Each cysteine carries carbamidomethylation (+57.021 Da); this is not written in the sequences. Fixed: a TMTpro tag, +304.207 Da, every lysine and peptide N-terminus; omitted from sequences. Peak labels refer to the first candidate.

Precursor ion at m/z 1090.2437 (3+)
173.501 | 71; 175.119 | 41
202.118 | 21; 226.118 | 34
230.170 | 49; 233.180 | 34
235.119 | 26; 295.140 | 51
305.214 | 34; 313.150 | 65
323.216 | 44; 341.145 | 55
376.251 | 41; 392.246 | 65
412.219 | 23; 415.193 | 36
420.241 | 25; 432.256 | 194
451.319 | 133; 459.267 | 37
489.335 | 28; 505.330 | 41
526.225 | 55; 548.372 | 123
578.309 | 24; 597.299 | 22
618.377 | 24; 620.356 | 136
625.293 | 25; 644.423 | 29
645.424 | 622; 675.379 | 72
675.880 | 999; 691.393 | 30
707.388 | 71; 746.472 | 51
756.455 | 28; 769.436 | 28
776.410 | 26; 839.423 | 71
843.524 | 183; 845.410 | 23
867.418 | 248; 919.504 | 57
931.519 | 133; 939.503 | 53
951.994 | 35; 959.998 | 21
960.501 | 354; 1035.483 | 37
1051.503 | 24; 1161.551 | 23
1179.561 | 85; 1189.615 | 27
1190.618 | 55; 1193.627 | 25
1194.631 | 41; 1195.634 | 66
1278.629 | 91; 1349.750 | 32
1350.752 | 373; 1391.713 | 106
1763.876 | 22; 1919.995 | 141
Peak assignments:
y1: 451.319
y2: 548.372
y3: 645.424
y3^2: 323.216
y4: 746.472
y5: 843.524
y12^2: 769.436
y15^2: 939.503
b1: 392.246
b2: 505.330
b3: 620.356
b4: 707.388
b5: 867.418
b7: 1051.503
b8: 1179.561
b9: 1278.629
b10: 1391.713
b8-H2O: 1161.551
a5: 839.423
internal PSQ-H2O: 295.140
internal PSQ: 313.150
internal PQD: 341.145
internal PSQV: 412.219
internal PQDGQ: 526.225
internal PQDGQV: 625.293
intact tag: 305.214
Best hit: SLDSCPSQVLPQDGQVTATHPTPPK
Match confidence: confident
Close rivals: none close
Mods: only the fixed ones
Calculated monoisotopic mass: 3267.7055 Da
Precursor mass error: +1.2 ppm
Matched intensity: 43%
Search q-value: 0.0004
Measured neutral mass: 3267.709 Da
Order not shown by the fragments: P6-S7, P11-D13, G14-H20

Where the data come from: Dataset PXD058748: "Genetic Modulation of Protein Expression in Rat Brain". Sample origin: Rattus norvegicus. The sample: material: whole brain. Protease: trypsin. Instrument: Orbitrap Fusion (fragmentation by HCD).